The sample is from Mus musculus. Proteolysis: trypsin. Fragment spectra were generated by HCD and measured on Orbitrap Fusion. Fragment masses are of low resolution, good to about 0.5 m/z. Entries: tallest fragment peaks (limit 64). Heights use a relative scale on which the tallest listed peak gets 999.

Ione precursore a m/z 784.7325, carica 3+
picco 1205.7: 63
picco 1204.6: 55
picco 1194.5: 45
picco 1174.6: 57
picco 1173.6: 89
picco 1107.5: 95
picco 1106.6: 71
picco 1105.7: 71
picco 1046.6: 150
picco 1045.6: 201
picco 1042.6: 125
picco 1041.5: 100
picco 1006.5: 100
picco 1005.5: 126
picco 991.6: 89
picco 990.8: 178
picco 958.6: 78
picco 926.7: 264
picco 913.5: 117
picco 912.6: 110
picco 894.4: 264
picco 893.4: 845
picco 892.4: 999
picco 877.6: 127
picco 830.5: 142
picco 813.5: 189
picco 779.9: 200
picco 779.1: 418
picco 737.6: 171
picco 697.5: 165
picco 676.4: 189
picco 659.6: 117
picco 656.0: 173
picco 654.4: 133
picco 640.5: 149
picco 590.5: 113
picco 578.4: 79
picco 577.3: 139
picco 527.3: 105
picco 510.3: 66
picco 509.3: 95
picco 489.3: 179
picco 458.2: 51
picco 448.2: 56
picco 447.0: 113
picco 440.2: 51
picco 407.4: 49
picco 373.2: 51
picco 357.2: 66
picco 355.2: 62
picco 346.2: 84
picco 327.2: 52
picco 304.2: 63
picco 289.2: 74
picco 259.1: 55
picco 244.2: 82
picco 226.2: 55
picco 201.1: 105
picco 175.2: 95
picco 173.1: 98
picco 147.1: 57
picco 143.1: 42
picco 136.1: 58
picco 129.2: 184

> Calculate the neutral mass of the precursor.
Taking the proton mass 1.00728 off the m/z and then multiplying by 3 gives 2351.176 Da.

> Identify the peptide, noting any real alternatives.
AATEKVEALEHQSQGLELENR, 99%

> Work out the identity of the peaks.
175.2 = y1 | 289.2 = y2 | 830.5 = y7 | 958.6 = y8 | 1045.6 = y9 | 1173.6 = y10 | 656.0 = y11^2+ | 926.7 = y16^2+ | 990.8 = y17^2+ | 1105.7 = y19^2+ | 737.6 = y19^3+ | 143.1 = b2 | 244.2 = b3 | 373.2 = b4 | 913.5 = b9 | 1042.6 = b10 | 590.5 = b11^2+ | 654.4 = b12^2+ | 813.5 = y7-NH3 | 226.2 = b3-H2O | 355.2 = b4-H2O | 779.1 = parent-H2O^3+ | 1046.6 = y9 M+1 | 1174.6 = y10 M+1

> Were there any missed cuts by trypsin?
Total missed: 1 (after K5).